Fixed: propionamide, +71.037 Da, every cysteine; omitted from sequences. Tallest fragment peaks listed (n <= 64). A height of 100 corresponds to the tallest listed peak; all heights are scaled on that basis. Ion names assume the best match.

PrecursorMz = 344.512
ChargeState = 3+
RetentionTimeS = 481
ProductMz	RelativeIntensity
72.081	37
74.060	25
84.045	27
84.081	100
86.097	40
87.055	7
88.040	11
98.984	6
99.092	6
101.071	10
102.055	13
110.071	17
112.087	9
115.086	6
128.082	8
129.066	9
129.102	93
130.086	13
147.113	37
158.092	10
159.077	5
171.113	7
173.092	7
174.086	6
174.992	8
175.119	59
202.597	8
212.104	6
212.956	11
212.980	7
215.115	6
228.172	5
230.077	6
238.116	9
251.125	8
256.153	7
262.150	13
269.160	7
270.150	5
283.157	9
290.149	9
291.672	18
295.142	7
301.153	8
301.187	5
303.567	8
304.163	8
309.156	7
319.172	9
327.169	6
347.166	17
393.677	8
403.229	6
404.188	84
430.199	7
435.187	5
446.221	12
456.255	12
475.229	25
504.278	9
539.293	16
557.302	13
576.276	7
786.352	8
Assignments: [(175.12, "y1"), (290.15, "y2"), (347.17, "y3"), (174.09, "y3++"), (404.19, "y4"), (202.60, "y4++"), (475.23, "y5"), (238.12, "y5++"), (576.28, "y6"), (228.17, "b2"), (456.26, "b6"), (557.30, "b7"), (158.09, "y1-NH3"), (786.35, "y10-H2O"), (393.68, "y10-H2O++"), (539.29, "b7-H2O"), (270.15, "b7-H2O++"), (230.08, "internal GGD"), (72.08, "imm. V"), (74.06, "imm. T"), (84.08, "imm. K-NH3"), (88.04, "imm. D"), (112.09, "imm. R-NH3")]
What it could be:
* KVGGGGTAGGDR: confident, 99%
Modified residues: none | Explained intensity: 49% | Protein: Eukaryotic translation initiation factor 3 subunit J (EIF3J, Q0VCU8) | Residues: 25-36 | Organism: Bos taurus | Observed mass: 1030.514 Da

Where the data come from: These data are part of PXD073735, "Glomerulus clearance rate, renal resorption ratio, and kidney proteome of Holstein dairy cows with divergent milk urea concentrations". Derived from Bos taurus. Sample conditions: strain: German Holstein; material: kidney cortex and medulla; medium: total mixed ration, 15% crude protein. Peptides were generated by digestion with trypsin. The instrument used was Q Exactive HF.